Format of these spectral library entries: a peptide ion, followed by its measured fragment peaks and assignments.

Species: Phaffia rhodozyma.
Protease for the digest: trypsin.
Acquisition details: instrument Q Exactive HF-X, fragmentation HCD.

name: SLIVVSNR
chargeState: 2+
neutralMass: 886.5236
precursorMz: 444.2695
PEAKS
Mz=815.444 rel=12
Mz=798.418 rel=6
Mz=773.410 rel=5
Mz=750.450 rel=10
Mz=726.451 rel=4
Mz=712.432 rel=2
Mz=687.414 rel=27 annotation=y6
Mz=669.393 rel=3
Mz=666.338 rel=2
Mz=657.429 rel=13
Mz=640.401 rel=3
Mz=603.381 rel=10
Mz=589.355 rel=2
Mz=574.330 rel=45 annotation=y5
Mz=543.385 rel=6
Mz=539.227 rel=5
Mz=502.334 rel=2
Mz=475.262 rel=34 annotation=y4
Mz=440.297 rel=2
Mz=435.253 rel=2
Mz=429.088 rel=4
Mz=426.143 rel=11
Mz=398.240 rel=3
Mz=398.149 rel=4
Mz=376.193 rel=9 annotation=y3
Mz=373.281 rel=7
Mz=359.167 rel=3 annotation=y3-17
Mz=359.028 rel=100
Mz=342.997 rel=4
Mz=341.218 rel=5
Mz=341.018 rel=8
Mz=330.086 rel=2
Mz=314.207 rel=14 annotation=b3
Mz=285.155 rel=9
Mz=285.134 rel=6
Mz=284.197 rel=3
Mz=272.136 rel=3 annotation=y2-17
Mz=269.186 rel=3
Mz=260.197 rel=10
Mz=257.139 rel=7
Mz=244.165 rel=3
Mz=240.096 rel=3
Mz=239.095 rel=3
Mz=230.059 rel=13
Mz=227.175 rel=2
Mz=225.043 rel=5
Mz=223.063 rel=2
Mz=213.160 rel=7
Mz=213.033 rel=12
Mz=201.123 rel=32 annotation=b2
Mz=199.180 rel=3
Mz=187.144 rel=2
Mz=185.165 rel=10
Mz=175.119 rel=9 annotation=y1
Mz=173.128 rel=40 annotation=a2
Mz=171.076 rel=2
Mz=167.055 rel=19
Mz=149.045 rel=5
Mz=147.113 rel=16
Mz=139.050 rel=11
Mz=130.086 rel=9
Mz=129.102 rel=12
Mz=120.081 rel=4
Mz=110.071 rel=16
Match confidence: very strong